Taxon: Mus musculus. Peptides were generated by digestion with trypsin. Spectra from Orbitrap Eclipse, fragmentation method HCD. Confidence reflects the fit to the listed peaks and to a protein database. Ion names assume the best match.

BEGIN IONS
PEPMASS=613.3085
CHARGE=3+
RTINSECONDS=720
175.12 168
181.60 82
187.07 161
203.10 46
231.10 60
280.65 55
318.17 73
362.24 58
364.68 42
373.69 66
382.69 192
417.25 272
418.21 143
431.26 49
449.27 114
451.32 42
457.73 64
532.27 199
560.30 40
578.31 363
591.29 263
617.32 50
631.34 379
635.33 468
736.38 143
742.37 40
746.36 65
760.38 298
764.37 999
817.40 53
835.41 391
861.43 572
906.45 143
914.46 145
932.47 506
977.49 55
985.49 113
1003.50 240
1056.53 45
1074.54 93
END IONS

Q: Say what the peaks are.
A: {"175.12": "y1", "187.07": "internal EG", "203.10": "internal TE-CO", "231.10": "internal TE", "362.24": "b1", "417.25": "y3", "431.26": "b2-H2O", "449.27": "b2", "457.73": "y8-H2O 2+", "532.27": "y4", "560.30": "b3-H2O", "578.31": "b3", "617.32": "b4-H2O", "631.34": "y5", "635.33": "b4", "736.38": "a5", "742.37": "y6-H2O", "746.36": "b5-H2O", "760.38": "y6", "764.37": "b5", "817.40": "b6-H2O", "835.41": "b6", "861.43": "y7", "906.45": "b7", "914.46": "y8-H2O", "932.47": "y8", "977.49": "b8", "985.49": "y9-H2O", "1003.50": "y9", "1056.53": "y10-H2O", "1074.54": "y10"}

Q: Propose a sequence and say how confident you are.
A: {"(+304.21)-GSEGEAAATEVDLER": 0.99}

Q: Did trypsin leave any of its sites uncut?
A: No, none.